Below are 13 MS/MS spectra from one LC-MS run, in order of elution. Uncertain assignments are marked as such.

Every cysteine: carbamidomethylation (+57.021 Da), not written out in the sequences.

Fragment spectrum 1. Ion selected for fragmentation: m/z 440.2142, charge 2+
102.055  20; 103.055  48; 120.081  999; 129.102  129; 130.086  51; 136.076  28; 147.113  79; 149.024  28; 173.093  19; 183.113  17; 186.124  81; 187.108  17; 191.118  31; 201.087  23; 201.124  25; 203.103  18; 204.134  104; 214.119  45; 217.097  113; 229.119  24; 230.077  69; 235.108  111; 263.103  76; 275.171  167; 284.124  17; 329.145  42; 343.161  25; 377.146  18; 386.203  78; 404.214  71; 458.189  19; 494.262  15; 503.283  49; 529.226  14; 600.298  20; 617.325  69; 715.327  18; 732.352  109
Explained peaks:
y1: 147.113
y2: 204.134
y3: 275.171
y4: 404.214
y5: 503.283
y6: 617.325
y7: 732.352
b2: 263.103
b3: 377.146
y1-H2O: 129.102
y1-NH3: 130.086
y2-H2O: 186.124
y2-NH3: 187.108
y4-H2O: 386.203
y6-NH3: 600.298
y7-NH3: 715.327
a2: 235.108
EA-CO internal: 173.093
EA internal: 201.087
VE-CO internal: 201.124
NV internal: 214.119
VE internal: 229.119
N(+0.98)N internal: 230.077
N(+0.98)NV internal: 329.145
NVE internal: 343.161
N(+0.98)NVE internal: 458.189
imm. E: 102.055
imm. F: 120.081
Possible peptides:
* FN(+0.98)NVEAGK: 0.99
Mass error: +0.5 ppm
Explained intensity: 89%
Species: Mus musculus
Residues the ladder does not order: none

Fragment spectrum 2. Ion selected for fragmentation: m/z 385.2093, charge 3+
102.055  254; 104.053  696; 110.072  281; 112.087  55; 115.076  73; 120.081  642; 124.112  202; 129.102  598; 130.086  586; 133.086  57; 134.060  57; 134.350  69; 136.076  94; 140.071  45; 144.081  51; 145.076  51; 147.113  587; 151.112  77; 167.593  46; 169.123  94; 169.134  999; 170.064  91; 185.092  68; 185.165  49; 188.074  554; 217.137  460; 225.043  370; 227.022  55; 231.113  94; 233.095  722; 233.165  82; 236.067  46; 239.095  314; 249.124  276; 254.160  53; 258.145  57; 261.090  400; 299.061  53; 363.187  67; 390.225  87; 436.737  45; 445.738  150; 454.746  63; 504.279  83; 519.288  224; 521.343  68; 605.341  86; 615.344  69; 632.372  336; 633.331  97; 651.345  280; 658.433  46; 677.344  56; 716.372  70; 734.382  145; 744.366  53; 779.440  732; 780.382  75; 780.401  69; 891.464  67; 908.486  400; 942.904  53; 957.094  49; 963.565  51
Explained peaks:
y1: 147.113
y3: 363.187
y4: 519.288
y5: 632.372
y6: 779.440
y6++: 390.225
y7: 908.486
y7++: 454.746
y1-H2O: 129.102
y1-NH3: 130.086
y2-H2O: 258.145
y5-NH3: 615.344
y7-NH3: 891.464
y7-H2O++: 445.738
a2: 217.137
ME-CO internal: 233.095
ME internal: 261.090
imm. E: 102.055
imm. M: 104.053
imm. R-NH3: 112.087
imm. F: 120.081
Possible peptides:
* IMEFIRSEK at M+1: 0.99
Explained intensity: 56%
Species: Mus musculus
Residues the ladder does not order: I1-M2, S7-E8

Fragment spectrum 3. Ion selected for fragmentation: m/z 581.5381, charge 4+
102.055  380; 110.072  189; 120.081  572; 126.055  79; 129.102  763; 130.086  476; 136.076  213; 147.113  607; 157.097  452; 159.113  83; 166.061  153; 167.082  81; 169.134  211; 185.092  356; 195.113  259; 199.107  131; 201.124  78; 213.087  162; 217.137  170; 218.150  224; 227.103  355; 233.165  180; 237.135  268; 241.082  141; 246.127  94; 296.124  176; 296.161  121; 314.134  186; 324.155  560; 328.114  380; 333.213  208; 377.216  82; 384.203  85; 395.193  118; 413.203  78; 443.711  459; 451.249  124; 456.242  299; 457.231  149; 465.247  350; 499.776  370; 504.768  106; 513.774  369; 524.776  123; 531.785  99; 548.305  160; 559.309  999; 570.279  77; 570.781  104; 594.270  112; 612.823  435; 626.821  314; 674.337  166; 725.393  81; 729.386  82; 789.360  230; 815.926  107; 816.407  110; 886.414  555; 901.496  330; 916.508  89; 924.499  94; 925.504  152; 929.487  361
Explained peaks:
y1: 147.113
y3: 333.213
y5: 559.309
y6: 674.337
y7: 789.360
y8: 886.414
y8++: 443.711
b6: 816.407
b7: 929.487
b7++: 465.247
b8++: 513.774
b10++: 626.821
y1-H2O: 129.102
y1-NH3: 130.086
b7-H2O++: 456.242
b8-H2O++: 504.768
a1: 102.055
a7: 901.496
EPS-H2O internal: 296.124
EPS internal: 314.134
PPE internal: 324.155
PDD internal: 328.114
PESV internal: 413.203
Possible peptides:
* ERKLECLPPEPSPDDPESVK at M+1: 0.99
Explained intensity: 54%
Species: Mus musculus
Residues the ladder does not order: E1-C6, P9-E10, P11-S12, P16-E17, S18-V19

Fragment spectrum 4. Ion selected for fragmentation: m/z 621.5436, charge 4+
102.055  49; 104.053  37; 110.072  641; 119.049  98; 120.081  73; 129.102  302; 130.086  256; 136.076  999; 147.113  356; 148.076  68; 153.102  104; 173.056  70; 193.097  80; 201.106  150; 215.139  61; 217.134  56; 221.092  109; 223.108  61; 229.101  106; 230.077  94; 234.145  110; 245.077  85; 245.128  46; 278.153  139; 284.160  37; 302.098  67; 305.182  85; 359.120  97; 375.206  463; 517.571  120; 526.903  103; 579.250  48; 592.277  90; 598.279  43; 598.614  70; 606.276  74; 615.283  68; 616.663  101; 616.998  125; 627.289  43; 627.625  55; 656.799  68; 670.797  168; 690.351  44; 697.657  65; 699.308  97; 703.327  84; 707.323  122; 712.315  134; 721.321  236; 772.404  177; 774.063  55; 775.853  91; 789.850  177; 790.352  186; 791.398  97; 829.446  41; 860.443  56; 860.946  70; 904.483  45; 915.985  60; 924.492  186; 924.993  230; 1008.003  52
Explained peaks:
y1: 147.113
y2: 278.153
y3: 375.206
y6: 690.351
y7: 791.398
y8: 904.483
b5: 579.250
b10++: 606.276
b11++: 670.797
b12++: 721.321
b13++: 789.850
b13+++: 526.903
b15+++: 598.279
b16+++: 627.289
b18+++: 703.327
y1-H2O: 129.102
y1-NH3: 130.086
b12-H2O++: 712.315
a2: 223.108
GD internal: 173.056
PM-CO internal: 201.106
LT internal: 215.139
PM internal: 229.101
imm. E: 102.055
imm. M: 104.053
imm. H: 110.072
imm. F: 120.081
imm. Y: 136.076
b15+++ iso1: 598.614
b16+++ iso1: 627.625
b13++ iso1: 790.352
Possible peptides:
* SYRGDREAFEETHLTSLDPMK at M+1: 0.35
* none of these: 0.65

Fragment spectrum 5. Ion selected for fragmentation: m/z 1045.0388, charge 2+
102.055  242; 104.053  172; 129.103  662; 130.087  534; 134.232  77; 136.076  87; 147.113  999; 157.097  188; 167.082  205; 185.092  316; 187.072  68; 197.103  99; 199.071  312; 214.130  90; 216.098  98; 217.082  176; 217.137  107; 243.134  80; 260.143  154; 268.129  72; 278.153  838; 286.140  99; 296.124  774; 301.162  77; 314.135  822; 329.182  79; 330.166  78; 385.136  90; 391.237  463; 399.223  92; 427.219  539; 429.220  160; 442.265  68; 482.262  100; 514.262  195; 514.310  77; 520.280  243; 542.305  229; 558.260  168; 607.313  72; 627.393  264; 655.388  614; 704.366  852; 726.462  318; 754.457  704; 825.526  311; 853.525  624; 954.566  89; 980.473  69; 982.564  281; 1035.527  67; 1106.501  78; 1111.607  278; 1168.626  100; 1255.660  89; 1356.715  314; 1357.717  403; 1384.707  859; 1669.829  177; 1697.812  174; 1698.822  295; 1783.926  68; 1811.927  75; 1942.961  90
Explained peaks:
y1: 147.113
y2: 278.153
y3: 391.237
y4: 520.280
y5: 607.313
y6: 704.366
y10: 1106.501
b2: 214.130
b3: 301.162
b4: 429.220
b5: 542.305
b6: 655.388
b7: 754.457
b8: 853.525
b9: 982.564
b10: 1111.607
b11: 1168.626
b12: 1255.660
b13: 1384.707
y1-H2O: 129.103
y1-NH3: 130.087
y2-H2O: 260.143
b2-NH3: 197.103
a5: 514.310
a6: 627.393
a7: 726.462
a8: 825.526
a13: 1356.715
parent-H2O++: 1035.527
PS-CO internal: 157.097
PS-H2O internal: 167.082
PS internal: 185.092
EG internal: 187.072
SE-H2O internal: 199.071
SQ internal: 216.098
SE internal: 217.082
EL internal: 243.134
SEP-H2O internal: 296.124
SEP internal: 314.135
SQL internal: 329.182
SEL internal: 330.166
PSEL internal: 427.219
SQLI internal: 442.265
PSELM internal: 558.260
imm. E: 102.055
imm. M: 104.053
a13 iso1: 1357.717
Possible peptides:
* GRSQLIVVEEGSEPSELMK at M+1: 0.99
Explained intensity: 89%
Species: Mus musculus
Residues the ladder does not order: G1-R2

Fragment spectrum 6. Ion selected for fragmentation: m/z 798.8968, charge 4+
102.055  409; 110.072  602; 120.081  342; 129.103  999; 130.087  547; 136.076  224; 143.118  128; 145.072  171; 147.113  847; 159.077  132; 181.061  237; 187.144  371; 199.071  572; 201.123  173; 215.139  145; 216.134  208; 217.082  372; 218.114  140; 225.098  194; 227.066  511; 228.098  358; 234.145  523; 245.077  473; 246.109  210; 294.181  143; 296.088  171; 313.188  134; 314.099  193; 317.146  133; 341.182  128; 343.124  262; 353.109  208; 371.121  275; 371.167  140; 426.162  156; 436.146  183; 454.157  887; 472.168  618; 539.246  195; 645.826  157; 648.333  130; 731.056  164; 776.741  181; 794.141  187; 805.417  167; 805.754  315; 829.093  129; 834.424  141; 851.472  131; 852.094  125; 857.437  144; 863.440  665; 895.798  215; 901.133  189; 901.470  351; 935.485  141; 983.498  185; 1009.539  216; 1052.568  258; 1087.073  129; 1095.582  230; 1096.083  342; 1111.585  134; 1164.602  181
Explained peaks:
y1: 147.113
y2: 234.145
y8: 851.472
y10: 1009.539
y21++: 1095.582
y23+++: 805.417
y24+++: 834.424
y25+++: 863.440
y26+++: 901.133
b2: 245.077
y1-H2O: 129.103
y1-NH3: 130.087
y2-H2O: 216.134
y21-NH3++: 1087.073
b2-H2O: 227.066
b3-H2O: 314.099
b4-H2O: 371.121
b5-H2O: 472.168
a1: 102.055
a2: 217.082
parent-NH3++++: 794.141
GT internal: 159.077
TI-CO internal: 187.144
IS internal: 201.123
TI internal: 215.139
SH internal: 225.098
SGT-H2O internal: 228.098
SGT internal: 246.109
TSAG internal: 317.146
imm. H: 110.072
imm. F: 120.081
y23+++ iso1: 805.754
y26+++ iso1: 901.470
y21++ iso1: 1096.083
Possible peptides:
* EDSGTISSSHSTLSRSFLSTTSAGRFGSLSK at M+2: 0.90
Explained intensity: 65%
Species: Mus musculus
Residues the ladder does not order: E1-D2, S3-T5, S9-H10, S11-T21, S22-A23, G24-L29

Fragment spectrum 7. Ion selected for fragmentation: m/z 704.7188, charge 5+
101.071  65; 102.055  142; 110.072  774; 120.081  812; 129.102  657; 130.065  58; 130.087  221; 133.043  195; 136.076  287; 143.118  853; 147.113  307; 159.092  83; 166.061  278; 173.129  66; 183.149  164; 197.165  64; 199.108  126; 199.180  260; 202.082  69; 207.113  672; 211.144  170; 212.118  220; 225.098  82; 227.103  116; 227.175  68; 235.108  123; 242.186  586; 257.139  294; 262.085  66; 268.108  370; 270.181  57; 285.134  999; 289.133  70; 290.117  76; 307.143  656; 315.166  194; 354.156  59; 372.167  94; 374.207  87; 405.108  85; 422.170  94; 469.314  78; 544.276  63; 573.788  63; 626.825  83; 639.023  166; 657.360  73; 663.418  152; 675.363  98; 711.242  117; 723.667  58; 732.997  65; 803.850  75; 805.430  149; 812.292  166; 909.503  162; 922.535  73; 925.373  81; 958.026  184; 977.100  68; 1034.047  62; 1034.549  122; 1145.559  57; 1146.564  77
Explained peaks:
y1: 147.113
y2: 307.143
y3: 422.170
y5: 711.242
y6: 812.292
y7: 925.373
b2: 285.134
b3: 372.167
y1-H2O: 129.102
y1-NH3: 130.087
y2-H2O: 289.133
y2-NH3: 290.117
b3-H2O: 354.156
a2: 257.139
CED internal: 405.108
imm. Q: 101.071
imm. E: 102.055
imm. H: 110.072
imm. F: 120.081
imm. C(cam): 133.043
Possible peptides:
* FHSFEDQLRGAGFGPEHNRHCLLTCEDCK at M+2: 0.85
* none of these: 0.15
Explained intensity: 46%
Species: Mus musculus
Residues the ladder does not order: F1-H2, F4-L22, C25-E26

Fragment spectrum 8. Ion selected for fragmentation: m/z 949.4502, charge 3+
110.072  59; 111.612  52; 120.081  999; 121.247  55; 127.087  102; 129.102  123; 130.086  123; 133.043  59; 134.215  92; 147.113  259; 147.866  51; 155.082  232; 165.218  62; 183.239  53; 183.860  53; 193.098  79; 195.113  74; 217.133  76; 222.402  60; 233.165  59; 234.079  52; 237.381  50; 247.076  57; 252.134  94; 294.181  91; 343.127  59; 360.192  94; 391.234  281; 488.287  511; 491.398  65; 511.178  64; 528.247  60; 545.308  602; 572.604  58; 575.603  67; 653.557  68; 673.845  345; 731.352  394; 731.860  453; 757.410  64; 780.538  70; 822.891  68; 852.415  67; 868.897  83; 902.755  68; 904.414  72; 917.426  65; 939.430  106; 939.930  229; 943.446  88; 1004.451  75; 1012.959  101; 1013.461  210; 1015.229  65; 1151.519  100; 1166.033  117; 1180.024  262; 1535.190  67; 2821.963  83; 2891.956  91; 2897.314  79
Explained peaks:
y1: 147.113
y2: 294.181
y3: 391.234
y4: 488.287
y5: 545.308
b12++: 673.845
b13++: 731.352
b16++: 904.414
b17++: 939.930
b18++: 1013.461
b20++: 1151.519
b21++: 1180.024
y1-H2O: 129.102
y1-NH3: 130.086
b18-H2O++: 1004.451
parent-H2O+++: 943.446
GP-CO internal: 127.087
GP internal: 155.082
PP internal: 195.113
GPP internal: 252.134
imm. F: 120.081
imm. C(cam): 133.043
b13++ iso1: 731.860
Possible peptides:
* QTRPYRLATGSDDN(+0.98)CAAFFEGPPFK: 0.85
* none of these: 0.15
Mass error: +5.5 ppm
Explained intensity: 69%
Species: Mus musculus
Residues the ladder does not order: Q1-D12, N14-A16, F19-E20

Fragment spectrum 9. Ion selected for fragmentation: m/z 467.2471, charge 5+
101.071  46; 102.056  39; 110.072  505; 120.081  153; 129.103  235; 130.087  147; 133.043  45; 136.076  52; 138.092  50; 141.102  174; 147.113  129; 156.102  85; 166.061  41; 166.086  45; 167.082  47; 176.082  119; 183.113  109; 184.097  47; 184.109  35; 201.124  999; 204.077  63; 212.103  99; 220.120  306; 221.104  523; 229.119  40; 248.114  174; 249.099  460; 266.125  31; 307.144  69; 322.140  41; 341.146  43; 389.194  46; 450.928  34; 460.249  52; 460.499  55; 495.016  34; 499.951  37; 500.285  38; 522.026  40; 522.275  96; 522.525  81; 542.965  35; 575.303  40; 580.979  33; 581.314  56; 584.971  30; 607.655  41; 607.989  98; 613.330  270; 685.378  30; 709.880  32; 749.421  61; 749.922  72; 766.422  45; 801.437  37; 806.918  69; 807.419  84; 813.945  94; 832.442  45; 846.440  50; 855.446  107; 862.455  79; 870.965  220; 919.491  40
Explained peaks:
y1: 147.113
y2: 307.144
y11+++: 450.928
y12++: 749.421
y12+++: 499.951
y13++: 813.945
y13+++: 542.965
y14++: 870.965
y14+++: 580.979
y15++: 919.491
y15+++: 613.330
b2: 229.119
y1-H2O: 129.103
y1-NH3: 130.087
y14-NH3++: 862.455
a2: 201.124
PN-CO internal: 184.109
PN internal: 212.103
QH internal: 266.125
PNE internal: 341.146
imm. Q: 101.071
imm. E: 102.056
imm. H: 110.072
imm. F: 120.081
imm. C(cam): 133.043
y12+++ iso1: 500.285
y14+++ iso1: 581.314
y12++ iso1: 749.922
Possible peptides:
* DLQHPNEFIRGSTLRFLCK at M+1: 0.90
Explained intensity: 52%
Species: Mus musculus
Residues the ladder does not order: D1-L2, Q3-H4, I9-L17

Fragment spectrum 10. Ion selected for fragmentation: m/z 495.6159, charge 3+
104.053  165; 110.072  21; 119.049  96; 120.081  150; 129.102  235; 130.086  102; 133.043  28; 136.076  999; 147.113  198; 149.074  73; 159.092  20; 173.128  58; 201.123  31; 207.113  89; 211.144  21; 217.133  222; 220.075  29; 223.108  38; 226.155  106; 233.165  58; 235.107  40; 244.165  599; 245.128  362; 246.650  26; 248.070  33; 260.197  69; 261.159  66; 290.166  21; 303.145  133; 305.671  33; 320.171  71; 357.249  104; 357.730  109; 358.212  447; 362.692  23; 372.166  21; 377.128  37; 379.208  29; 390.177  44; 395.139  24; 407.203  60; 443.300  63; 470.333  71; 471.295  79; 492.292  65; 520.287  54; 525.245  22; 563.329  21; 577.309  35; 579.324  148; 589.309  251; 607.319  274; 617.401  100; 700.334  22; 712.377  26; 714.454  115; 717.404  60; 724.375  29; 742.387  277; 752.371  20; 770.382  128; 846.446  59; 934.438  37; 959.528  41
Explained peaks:
y1: 147.113
y2: 244.165
y3: 357.249
y4: 470.333
y5: 617.401
y6: 714.454
y6++: 357.730
b2: 320.171
b3: 407.203
b4: 520.287
b5: 607.319
b6: 770.382
y1-H2O: 129.102
y1-NH3: 130.086
y2-H2O: 226.155
b2-NH3: 303.145
b3-NH3: 390.177
b5-H2O: 589.309
b6-H2O: 752.371
a3: 379.208
a4: 492.292
a5: 579.324
a6: 742.387
SL-CO internal: 173.128
SL internal: 201.123
LP internal: 211.144
PF-CO internal: 217.133
FL-CO internal: 233.165
PF internal: 245.128
FL internal: 261.159
PFL internal: 358.212
PFLL internal: 471.295
imm. F: 120.081
imm. Y: 136.076
Possible peptides:
* YRSLSYPFLLPK at M+1: 0.99
Explained intensity: 82%
Species: Mus musculus
Residues the ladder does not order: Y1-R2

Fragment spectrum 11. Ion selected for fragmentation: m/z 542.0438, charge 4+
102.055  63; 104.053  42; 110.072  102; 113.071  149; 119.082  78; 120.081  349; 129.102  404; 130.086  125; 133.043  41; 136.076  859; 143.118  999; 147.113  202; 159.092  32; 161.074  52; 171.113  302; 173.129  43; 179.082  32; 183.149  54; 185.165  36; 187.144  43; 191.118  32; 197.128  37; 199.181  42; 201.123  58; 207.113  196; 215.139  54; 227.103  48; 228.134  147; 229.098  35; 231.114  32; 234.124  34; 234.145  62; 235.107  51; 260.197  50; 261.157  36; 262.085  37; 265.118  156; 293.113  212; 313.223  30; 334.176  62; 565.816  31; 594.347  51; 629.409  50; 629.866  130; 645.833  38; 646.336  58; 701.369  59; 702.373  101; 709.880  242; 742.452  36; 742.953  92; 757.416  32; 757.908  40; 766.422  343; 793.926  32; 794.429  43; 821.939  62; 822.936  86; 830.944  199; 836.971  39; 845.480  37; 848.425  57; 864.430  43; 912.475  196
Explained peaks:
y1: 147.113
y2: 261.157
y5: 629.409
y7: 845.480
y10++: 594.347
y11++: 629.866
y12++: 709.880
y13++: 766.422
y14++: 830.944
y15++: 912.475
b2: 171.113
b3: 228.134
y1-H2O: 129.102
y1-NH3: 130.086
y12-NH3++: 701.369
y13-H2O++: 757.416
y13-NH3++: 757.908
y14-H2O++: 821.939
a2: 143.118
YE-CO internal: 265.118
YE internal: 293.113
GLY internal: 334.176
imm. E: 102.055
imm. C(cam): 133.043
imm. Y: 136.076
Possible peptides:
* AVGLYELCASRVSEVLRNK at M+1: 0.99
Explained intensity: 67%
Species: Mus musculus
Residues the ladder does not order: A1-V2, S10-V12, S13-E14, V15-R17

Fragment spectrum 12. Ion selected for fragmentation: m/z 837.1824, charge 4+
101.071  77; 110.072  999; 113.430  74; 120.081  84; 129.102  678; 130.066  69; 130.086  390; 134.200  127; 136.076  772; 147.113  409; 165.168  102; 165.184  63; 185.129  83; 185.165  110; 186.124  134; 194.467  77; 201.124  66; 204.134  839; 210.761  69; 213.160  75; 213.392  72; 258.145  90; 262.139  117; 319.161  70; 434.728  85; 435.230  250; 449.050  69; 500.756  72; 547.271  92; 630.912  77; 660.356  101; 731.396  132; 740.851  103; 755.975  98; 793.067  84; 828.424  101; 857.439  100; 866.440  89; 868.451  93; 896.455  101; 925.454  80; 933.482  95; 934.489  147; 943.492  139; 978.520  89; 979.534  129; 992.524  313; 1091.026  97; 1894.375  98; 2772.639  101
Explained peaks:
y1: 147.113
y2: 204.134
y3: 319.161
y5: 547.271
y6: 660.356
y7: 731.396
y8: 868.451
y8++: 434.728
b2: 213.160
b18++: 992.524
b26+++: 933.482
y1-H2O: 129.102
y1-NH3: 130.086
y2-H2O: 186.124
b17-NH3++: 934.489
a2: 185.165
AL internal: 185.129
TV internal: 201.124
imm. H: 110.072
imm. Y: 136.076
y8++ iso1: 435.230
Possible peptides:
* VIRCMTNTPVVVREGATVYATGTHALVEDGK at M+1: 0.70
* VIRCMTN(+0.98)TPVVVREGATVYATGTHALVEDGK: 0.15
Species: Mus musculus

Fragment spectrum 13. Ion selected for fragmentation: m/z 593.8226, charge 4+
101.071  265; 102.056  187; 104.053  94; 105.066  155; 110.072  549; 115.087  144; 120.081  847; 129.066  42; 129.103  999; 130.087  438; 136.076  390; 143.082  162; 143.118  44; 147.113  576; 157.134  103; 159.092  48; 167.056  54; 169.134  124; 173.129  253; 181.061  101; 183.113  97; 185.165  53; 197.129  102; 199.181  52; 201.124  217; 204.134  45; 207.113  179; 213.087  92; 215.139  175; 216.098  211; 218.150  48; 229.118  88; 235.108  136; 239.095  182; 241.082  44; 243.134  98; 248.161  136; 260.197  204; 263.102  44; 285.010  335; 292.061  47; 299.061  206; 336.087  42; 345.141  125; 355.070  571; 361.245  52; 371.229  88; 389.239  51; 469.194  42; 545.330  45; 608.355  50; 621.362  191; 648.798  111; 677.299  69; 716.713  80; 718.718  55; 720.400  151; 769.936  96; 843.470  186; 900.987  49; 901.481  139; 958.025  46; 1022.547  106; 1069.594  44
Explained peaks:
y1: 147.113
y2: 260.197
y3: 389.239
y10++: 608.355
y12++: 720.400
y13++: 769.936
y14++: 843.470
y15++: 900.987
b2: 201.124
y1-H2O: 129.103
y1-NH3: 130.087
y3-H2O: 371.229
b2-H2O: 183.113
a2: 173.129
SQE internal: 345.141
imm. Q: 101.071
imm. E: 102.056
imm. H: 110.072
imm. F: 120.081
y15++ iso1: 901.481
Possible peptides:
* LSQELDFVSHNVRTKLDELK at M+1: 0.90
Explained intensity: 52%
Species: Mus musculus
Residues the ladder does not order: L1-S2, Q3-L5, S9-H10, N11-D17

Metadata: Species sampled: Mus musculus. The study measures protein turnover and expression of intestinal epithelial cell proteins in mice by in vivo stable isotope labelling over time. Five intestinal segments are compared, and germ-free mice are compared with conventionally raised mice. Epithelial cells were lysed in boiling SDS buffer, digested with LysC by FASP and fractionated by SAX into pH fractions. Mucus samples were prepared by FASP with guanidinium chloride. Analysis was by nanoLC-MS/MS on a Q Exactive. Recorded for this sample: fraction: SAX fraction pH 3. For these spectra the fragmentation method was HCD.